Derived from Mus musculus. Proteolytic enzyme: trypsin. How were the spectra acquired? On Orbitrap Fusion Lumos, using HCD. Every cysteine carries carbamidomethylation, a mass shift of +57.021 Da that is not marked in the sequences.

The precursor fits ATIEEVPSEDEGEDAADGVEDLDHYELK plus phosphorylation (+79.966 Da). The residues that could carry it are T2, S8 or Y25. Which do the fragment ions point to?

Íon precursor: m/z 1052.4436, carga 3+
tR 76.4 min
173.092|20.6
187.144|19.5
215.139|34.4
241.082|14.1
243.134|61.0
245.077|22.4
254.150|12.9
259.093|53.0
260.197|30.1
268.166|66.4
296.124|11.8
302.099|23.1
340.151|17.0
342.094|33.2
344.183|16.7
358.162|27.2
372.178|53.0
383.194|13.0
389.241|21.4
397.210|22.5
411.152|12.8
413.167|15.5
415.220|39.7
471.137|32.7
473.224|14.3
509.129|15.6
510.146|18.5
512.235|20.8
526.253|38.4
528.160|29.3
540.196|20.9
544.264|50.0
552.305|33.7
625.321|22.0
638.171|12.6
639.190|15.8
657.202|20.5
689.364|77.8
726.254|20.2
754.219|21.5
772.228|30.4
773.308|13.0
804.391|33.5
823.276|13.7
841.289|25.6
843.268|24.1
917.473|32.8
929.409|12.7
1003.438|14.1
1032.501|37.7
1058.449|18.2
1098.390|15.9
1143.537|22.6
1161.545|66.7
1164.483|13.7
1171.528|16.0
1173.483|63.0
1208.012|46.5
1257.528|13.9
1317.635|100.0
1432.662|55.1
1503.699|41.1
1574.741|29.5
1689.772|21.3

Modification site S8, peptide ATIEEVPS(+79.97)EDEGEDAADGVEDLDHYELK. The ion evidence from b2 at 173.092, b4 at 415.220 and b5 at 544.264 matches a modified S8 and not a modification on T2. Putting the modification on S8 matches y5 at 689.364, y9 at 1161.545 and y11 at 1317.635; putting it on Y25 does not.

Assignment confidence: 99%
Assignments: {"1317.635": "y11", "689.364": "y5", "1161.545": "y9", "268.166": "b3-H2O", "243.134": "int IE", "1432.662": "y12", "259.093": "int EE", "372.178": "int IEE", "544.264": "b5", "1208.012": "y22-H3PO4 2+", "1503.699": "y13", "415.220": "b4", "526.253": "b5-H2O", "1032.501": "y8", "215.139": "int TI", "552.305": "y4", "804.391": "y6", "917.473": "y7", "260.197": "y2", "1574.741": "y14", "358.162": "int EEV", "302.099": "int DEG", "1143.537": "y9-H2O", "397.210": "b4-H2O", "245.077": "int ED", "625.321": "b6-H2O", "389.241": "y3", "1689.772": "y15", "173.092": "b2", "187.144": "int TI-CO", "340.151": "int EEV-H2O", "344.183": "int TIE", "509.129": "int PS(+79.97)ED", "473.224": "int TIEE", "241.082": "int EE-H2O", "929.409": "y17-H2O 2+", "638.171": "int PS(+79.97)EDE"}